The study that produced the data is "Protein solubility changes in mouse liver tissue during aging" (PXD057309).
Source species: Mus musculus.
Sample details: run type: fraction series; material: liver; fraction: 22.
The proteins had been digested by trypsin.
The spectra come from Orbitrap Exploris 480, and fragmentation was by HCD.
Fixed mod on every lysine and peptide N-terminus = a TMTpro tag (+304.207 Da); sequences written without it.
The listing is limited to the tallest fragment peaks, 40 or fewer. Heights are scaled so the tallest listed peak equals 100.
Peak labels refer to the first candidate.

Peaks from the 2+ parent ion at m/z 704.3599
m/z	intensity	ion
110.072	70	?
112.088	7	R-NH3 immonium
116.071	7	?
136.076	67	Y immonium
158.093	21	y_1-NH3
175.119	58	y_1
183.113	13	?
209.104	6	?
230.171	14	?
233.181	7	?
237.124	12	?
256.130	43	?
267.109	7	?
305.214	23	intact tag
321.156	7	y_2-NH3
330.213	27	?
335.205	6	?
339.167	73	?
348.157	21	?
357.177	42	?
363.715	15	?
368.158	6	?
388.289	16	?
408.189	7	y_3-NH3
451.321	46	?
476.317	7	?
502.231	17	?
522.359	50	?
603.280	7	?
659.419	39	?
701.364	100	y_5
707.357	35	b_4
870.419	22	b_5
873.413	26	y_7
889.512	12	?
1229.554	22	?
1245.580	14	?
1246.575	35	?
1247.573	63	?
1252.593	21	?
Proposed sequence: TEGDYLSYR
Estimated probability: 0.99
Elemental formula: C56[13C]7H95N13[15N]2O21 | Precursor mass error: +3.5 ppm | Bond coverage: 4 of 8 | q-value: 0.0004 | Source protein: Erbin (Erbin, Q80TH2) | Residues: 1093-1101 | Organism: Mus musculus | Measured neutral mass: 1406.705 Da | Stretches of unproven order: T1-E2, G3-D4, L6-Y8